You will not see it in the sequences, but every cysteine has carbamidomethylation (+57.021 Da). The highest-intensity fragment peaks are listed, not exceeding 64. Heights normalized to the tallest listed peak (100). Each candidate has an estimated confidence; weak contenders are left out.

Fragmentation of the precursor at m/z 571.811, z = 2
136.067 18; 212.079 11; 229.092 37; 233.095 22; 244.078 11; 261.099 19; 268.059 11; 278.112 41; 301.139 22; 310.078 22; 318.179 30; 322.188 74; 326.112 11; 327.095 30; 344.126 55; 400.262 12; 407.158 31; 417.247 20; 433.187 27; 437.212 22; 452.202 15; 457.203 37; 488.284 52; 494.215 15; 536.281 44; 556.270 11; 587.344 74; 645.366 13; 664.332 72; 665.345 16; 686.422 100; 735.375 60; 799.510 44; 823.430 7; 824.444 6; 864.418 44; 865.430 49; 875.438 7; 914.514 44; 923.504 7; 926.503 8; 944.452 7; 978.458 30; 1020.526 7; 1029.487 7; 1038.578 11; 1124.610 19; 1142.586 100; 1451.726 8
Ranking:
1. NNDLVVAVNGK [99%]
Chemical formula: C48H83N15O17
Calculated mass: 1141.6091 Da
Intensity explained: 39%
Cleavages seen: 7 of 10
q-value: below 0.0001
Species: Mus musculus
Order not fixed by the main ion series: N9-K11
What each peak is: 318.179 y3, 417.247 y4, 488.284 y5, 587.344 y6, 686.422 y7, 799.510 y8, 400.262 y8++, 914.514 y9, 229.092 b2, 344.126 b3, 457.203 b4, 556.270 b5, 326.112 b3-H2O, 327.095 b3-NH3
Probably mixed in: YNEAQVDFR, 2+, precursor 571.27. Ions: 278.112 b2, 322.188 y2, 407.158 b3, 437.212 y3, 536.281 y4, 864.418 y7

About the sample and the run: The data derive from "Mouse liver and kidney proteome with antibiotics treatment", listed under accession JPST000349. Source species: Mus musculus. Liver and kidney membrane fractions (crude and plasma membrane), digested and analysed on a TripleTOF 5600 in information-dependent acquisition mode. Recorded for this sample: material: kidney. Digestion of the proteins employed trypsin. Tandem mass spectra were obtained on TripleTOF 5600.